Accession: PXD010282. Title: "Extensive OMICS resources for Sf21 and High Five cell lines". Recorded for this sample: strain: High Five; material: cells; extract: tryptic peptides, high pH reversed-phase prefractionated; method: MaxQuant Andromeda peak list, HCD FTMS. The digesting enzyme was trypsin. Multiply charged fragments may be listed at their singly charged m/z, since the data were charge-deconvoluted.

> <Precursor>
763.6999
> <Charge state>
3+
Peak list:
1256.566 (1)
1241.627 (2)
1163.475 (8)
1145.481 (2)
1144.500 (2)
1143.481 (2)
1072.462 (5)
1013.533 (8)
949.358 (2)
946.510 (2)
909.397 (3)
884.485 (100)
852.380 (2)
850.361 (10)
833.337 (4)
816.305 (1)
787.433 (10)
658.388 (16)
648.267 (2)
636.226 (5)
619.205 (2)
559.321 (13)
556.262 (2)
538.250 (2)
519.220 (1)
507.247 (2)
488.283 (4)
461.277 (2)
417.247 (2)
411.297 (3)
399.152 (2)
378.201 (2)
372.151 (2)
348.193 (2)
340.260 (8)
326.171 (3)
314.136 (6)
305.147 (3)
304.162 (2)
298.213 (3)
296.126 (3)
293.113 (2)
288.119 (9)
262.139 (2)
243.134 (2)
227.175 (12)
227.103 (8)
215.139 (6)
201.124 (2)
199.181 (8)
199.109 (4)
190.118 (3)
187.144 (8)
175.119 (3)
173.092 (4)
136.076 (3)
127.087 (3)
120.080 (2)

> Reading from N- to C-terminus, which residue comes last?
Arginine, i.e. R.

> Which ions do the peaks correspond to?
136.076 Y immonium; 175.119 y1; 187.144 a2; 199.109 PT internal; 215.139 b2; 227.103 EP internal; 243.134 LE internal; 293.113 YE internal; 296.126 DPT-H2O internal; 304.162 y2; 314.136 DPT internal; 326.171 PEV internal; 378.201 b3; 417.247 y3; 488.283 y4; 507.247 b4; 556.262 PTDLE internal; 559.321 y5; 658.388 y6; 787.433 y7; 833.337 b7-NH3; 850.361 b7; 884.485 y8; 1013.533 y9; 1145.481 b10-H2O; 1163.475 b10; 1241.627 y11

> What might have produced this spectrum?
  TLYENNDPTDLEPEVAALER (99%)

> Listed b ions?
b2, b3, b4, b7 and b10.

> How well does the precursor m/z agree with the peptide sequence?
The theoretical m/z is 763.7009, which gives an error of -1.3 ppm.

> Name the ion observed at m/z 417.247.
The ion y3 accounts for m/z 417.247: the last 3 residues (LER), charge 1+.